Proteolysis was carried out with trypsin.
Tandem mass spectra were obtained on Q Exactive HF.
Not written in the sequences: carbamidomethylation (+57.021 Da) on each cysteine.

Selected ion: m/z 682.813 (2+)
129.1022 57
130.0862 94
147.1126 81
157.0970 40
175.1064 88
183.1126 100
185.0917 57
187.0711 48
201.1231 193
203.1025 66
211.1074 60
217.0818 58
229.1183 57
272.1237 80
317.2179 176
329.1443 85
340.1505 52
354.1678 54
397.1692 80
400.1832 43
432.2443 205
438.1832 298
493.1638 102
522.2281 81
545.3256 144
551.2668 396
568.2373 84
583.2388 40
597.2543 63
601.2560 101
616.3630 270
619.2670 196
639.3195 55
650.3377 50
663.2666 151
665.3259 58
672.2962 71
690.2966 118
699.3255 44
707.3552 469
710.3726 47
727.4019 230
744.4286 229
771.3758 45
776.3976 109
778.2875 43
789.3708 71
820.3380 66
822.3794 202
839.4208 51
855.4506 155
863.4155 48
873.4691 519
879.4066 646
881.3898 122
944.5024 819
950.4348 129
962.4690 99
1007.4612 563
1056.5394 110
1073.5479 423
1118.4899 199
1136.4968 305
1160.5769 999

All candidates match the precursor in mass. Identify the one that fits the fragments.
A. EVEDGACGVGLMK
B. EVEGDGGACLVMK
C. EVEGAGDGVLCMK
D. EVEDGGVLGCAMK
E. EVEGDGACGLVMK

The answer is EVEGAGDGVLCMK, option C. Ion matches (b and y): 5 for A, 6 for B, 11 for C, 4 for D and 6 for E.

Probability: 99%
Annotated peaks: [(879.4066, "y_8"), (1007.4612, "y_10"), (707.3552, "y_6"), (551.2668, "y_4"), (1136.4968, "y_11"), (438.1832, "y_3"), (822.3794, "y_7"), (1118.4899, "y_11-H2O"), (201.1231, "a_2"), (950.4348, "y_9"), (130.0862, "y_1-NH3"), (329.1443, "internal GDGV"), (147.1126, "y_1"), (272.1237, "internal DGV"), (397.1692, "b_4-H2O"), (211.1074, "b_2-H2O"), (129.1022, "y_1-H2O"), (229.1183, "b_2"), (340.1505, "b_3-H2O"), (650.3377, "y_5")]